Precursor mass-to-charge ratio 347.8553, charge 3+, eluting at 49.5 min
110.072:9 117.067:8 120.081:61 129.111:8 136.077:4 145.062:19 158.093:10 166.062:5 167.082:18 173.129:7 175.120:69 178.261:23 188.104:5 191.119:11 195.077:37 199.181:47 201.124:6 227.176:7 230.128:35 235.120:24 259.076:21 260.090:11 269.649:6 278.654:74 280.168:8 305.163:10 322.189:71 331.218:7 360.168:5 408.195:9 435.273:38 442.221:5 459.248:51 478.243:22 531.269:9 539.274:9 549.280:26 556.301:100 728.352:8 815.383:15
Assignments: 175.120 [y1+ +R], 322.189 [y2+ +F], 459.248 [y3+ +H], 230.128 [y3++], 556.301 [y4+ +P], 278.654 [y4++], 728.352 [y6+ +GD], 815.383 [y7+ +S], 408.195 [y7++], 227.176 [b2+ +II], 158.093 [y1-NH3+], 305.163 [y2-NH3+], 442.221 [y3-NH3+], 539.274 [y4-NH3+], 199.181 [a2+], 117.067 [internal-SG-CO], 145.062 [internal-SG], 173.129 [internal-IS-CO], 201.124 [internal-IS], 235.120 [internal-PH], 260.090 [internal-SGD], 110.072 [immonium H], 120.081 [immonium F]
Peptide call: IISGDPHFR
Posterior probability: 99%
Formula: C47H72N14O13
Monoisotopic mass: 1040.5403 Da
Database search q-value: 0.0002
Source protein: Hypothetical conserved protein (RHE_CH01583, Q2K9V1)
Residues: 23-31
Taxon: Rhizobium etli

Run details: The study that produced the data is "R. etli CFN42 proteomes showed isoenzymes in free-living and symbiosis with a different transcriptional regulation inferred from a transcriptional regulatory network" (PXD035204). organism=Rhizobium etli CFN 42. Sample conditions: strain: CFN42; material: bacteroids from root nodules; setting: symbiosis with Phaseolus vulgaris; time: 18 days post-inoculation. Proteins were proteolysed with trypsin. Mass spectrometer LTQ, fragmentation HCD.